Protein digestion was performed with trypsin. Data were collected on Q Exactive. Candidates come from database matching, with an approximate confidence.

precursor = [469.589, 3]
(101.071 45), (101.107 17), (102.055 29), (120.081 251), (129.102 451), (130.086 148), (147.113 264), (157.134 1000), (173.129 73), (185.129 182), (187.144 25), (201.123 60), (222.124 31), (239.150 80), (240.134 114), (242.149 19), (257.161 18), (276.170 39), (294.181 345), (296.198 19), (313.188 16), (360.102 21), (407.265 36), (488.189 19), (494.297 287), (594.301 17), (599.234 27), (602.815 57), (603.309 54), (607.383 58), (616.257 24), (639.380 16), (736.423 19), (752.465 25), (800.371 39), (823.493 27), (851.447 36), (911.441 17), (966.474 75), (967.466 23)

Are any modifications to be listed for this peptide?
Nope.

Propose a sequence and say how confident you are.
AIQKDDEISLFK [99%]

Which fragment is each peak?
101.071 = imm Q | 101.107 = imm K | 102.055 = imm E | 120.081 = imm F | 129.102 = y1-H2O | 130.086 = y1-NH3 | 147.113 = y1 | 157.134 = a2 | 173.129 = int IS-CO | 185.129 = b2 | 201.123 = int IS | 242.149 = int IQ | 257.161 = int QK | 276.170 = y2-H2O | 294.181 = y2 | 313.188 = b3 | 360.102 = int DDE | 407.265 = y3 | 494.297 = y4 | 602.815 = y10-H2O++ | 603.309 = y10-NH3++ | 607.383 = y5 | 736.423 = y6 | 800.371 = b7 | 851.447 = y7 | 966.474 = y8

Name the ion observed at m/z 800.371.
The annotation at m/z 800.371 is b7, which stands for the first 7 residues (AIQKDDE), charge 1+.

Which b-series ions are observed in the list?
b2, b3 and b7.

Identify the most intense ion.
The peak at m/z 157.134 belongs to a2, i.e. the first 2 residues (AI), charge 1+, minus CO.

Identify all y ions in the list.
y1, y2, y3, y4, y5, y6, y7 and y8.